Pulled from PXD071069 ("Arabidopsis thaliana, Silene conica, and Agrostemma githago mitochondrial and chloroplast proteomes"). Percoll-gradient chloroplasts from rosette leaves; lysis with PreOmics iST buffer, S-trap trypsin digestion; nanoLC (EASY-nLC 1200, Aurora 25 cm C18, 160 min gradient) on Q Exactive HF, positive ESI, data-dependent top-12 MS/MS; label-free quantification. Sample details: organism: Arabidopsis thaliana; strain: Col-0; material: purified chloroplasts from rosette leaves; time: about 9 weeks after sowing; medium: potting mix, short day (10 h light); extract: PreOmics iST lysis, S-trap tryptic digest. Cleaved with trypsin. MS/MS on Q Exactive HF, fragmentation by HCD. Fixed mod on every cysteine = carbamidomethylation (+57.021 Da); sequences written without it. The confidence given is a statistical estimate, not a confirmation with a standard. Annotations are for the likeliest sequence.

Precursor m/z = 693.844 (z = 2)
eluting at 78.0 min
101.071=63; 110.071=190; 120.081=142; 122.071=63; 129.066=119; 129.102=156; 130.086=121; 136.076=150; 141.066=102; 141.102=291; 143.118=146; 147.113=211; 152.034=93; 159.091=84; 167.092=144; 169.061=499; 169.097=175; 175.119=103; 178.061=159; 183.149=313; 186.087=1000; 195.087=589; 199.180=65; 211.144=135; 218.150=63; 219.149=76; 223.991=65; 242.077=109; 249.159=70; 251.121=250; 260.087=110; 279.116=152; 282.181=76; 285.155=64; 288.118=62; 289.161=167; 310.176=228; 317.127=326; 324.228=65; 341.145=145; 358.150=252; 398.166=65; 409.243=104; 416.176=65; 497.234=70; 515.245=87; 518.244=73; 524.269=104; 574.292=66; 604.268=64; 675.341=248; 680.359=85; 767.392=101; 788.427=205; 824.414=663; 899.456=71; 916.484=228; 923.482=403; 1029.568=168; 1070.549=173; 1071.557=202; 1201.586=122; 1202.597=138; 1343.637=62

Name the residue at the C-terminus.
K, that is, lysine.

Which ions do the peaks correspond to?
147.113 y1; 310.176 y2; 409.243 y3; 524.269 y4; 680.359 y6; 767.392 y7; 824.414 y8; 923.482 y9; 1070.549 y10; 1201.586 y11; 186.087 b2; 317.127 b3; 129.102 y1-H2O; 130.086 y1-NH3; 169.061 b2-NH3; 251.121 internal MF-CO; 279.116 internal MF; 101.071 imm Q; 120.081 imm F; 136.076 imm Y; 1071.557 y10 13C; 1202.597 y11 13C

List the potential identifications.
GQMFVGSGVDVYK
How sure: 90%
Looks chimeric with: DGSVLQLTAVDNR (2+, m/z 694.36): 175.119 y1; 260.087 b3; 289.161 y2; 574.292 y5; 675.341 y6; 788.427 y7; 916.484 y8; 1029.568 y9